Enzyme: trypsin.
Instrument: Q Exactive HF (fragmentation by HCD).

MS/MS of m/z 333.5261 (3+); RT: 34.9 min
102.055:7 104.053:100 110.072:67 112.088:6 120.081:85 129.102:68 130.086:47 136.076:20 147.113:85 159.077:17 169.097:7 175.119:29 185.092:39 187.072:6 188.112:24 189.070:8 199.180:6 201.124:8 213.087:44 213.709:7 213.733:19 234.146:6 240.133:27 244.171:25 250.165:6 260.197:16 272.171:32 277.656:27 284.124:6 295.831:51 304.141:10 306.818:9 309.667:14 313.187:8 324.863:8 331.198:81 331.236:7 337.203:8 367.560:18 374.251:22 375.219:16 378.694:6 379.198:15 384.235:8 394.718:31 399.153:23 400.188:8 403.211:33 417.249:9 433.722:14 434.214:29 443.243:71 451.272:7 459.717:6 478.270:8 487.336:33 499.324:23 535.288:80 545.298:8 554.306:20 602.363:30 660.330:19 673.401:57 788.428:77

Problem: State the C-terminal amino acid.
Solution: Lysine, K.

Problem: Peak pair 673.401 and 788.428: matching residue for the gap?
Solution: The gap equals 115.027 and corresponds to aspartate (D), which has a residue mass of 115.027.

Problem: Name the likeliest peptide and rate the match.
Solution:
1. LPDADLARK (prob. 99%)

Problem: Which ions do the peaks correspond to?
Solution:
- y1, 147.113
- y3, 374.251
- y4, 487.336
- y4^2, 244.171
- y5, 602.363
- y6, 673.401
- y6^2, 337.203
- y7, 788.428
- y7^2, 394.718
- y8^2, 443.243
- y8^3, 295.831
- y1-18, 129.102
- y1-17, 130.086
- b4-18, 379.198
- PDA internal, 284.124
- PDAD internal, 399.153
- imm(R-17), 112.088